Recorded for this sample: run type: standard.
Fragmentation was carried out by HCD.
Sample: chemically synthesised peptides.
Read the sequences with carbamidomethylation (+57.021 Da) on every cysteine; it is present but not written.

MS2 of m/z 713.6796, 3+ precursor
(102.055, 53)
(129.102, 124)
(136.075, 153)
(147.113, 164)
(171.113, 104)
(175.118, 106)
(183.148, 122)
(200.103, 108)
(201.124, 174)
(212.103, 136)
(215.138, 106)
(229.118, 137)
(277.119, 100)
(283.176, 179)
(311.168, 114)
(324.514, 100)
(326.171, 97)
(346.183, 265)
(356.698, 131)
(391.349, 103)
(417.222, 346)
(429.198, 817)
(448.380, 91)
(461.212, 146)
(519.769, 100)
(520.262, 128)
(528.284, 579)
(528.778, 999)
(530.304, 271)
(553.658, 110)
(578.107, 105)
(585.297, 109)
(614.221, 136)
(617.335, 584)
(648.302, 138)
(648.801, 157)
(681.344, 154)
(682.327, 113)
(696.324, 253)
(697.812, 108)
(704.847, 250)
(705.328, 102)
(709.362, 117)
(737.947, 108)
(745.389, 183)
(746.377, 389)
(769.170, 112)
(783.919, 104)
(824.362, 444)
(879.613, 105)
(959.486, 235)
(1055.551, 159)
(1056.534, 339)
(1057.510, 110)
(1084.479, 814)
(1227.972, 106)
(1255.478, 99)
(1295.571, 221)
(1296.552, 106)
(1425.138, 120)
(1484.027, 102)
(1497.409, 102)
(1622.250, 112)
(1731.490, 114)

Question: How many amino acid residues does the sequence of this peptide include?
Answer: The peptide is 20 residues long.

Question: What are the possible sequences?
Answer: DTEMHPIPYPGGVQSLAGNR [0.99]

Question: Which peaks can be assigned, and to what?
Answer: {"E immonium": 102.055, "Y immonium": 136.075, "y1": 175.118, "internal-PGG": 212.103, "y3": 346.183, "y4": 417.222, "b8^2+": 461.212, "y11-NH3^2+": 519.769, "y11^2+": 528.284, "y5": 530.304, "b5": 614.221, "y6": 617.335, "b12^2+": 648.302, "b12^2+ isotope": 648.801, "b13^2+": 697.812, "y7": 745.389, "b7": 824.362, "y11": 1055.551, "b9": 1084.479, "b12": 1295.571}